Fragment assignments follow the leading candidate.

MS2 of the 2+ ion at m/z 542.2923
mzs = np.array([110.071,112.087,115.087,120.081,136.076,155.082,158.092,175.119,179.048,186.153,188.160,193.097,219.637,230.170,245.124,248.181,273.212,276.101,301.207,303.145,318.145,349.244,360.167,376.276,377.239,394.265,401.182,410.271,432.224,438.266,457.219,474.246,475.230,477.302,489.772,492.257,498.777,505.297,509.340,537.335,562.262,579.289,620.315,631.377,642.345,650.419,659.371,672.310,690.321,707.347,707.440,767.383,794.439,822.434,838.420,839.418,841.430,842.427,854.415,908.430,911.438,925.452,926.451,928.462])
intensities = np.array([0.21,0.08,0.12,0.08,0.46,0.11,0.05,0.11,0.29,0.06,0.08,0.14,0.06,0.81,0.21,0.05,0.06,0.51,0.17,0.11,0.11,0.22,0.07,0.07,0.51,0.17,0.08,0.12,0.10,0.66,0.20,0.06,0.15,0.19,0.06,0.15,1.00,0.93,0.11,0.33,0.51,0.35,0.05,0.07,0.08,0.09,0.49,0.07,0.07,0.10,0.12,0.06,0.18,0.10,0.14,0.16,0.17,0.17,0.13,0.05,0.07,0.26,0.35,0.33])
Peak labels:
mz,ion
112.087,R-17 immonium
120.081,F immonium
136.076,Y immonium
230.170,intact tag
245.124,y2-17
318.145,internal PGY
349.244,a1
377.239,b1
474.246,internal PGYR
477.302,a2
489.772,b6^2
505.297,b2
562.262,y5-17
579.289,y5
631.377,a4
642.345,b4-17
659.371,b4
690.321,y6-17
707.347,y6
794.439,a5
822.434,b5
Sequence: [TMT6plex]-FQPGYRS
Probability: 99%
Chemical formula: C47[13C]4H75N12[15N]O13
Precursor mass error: -1.0 ppm
Backbone bonds with an ion: 5 of 6
Order not shown by the fragments: P3-G4

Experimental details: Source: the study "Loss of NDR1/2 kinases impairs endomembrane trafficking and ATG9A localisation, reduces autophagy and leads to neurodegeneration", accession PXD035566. Species sampled: Mus musculus. Sample details: strain: C57BL/6J background; material: hippocampus; time: postnatal day 20; extract: total proteome (phospho-enrichment flow-through), high-pH reversed-phase fraction; tmt mix: 5 control and 5 Ndr1/2 double knockout hippocampi; fraction: high-pH fraction 4. Digest: trypsin. Acquired on Orbitrap Eclipse with HCD.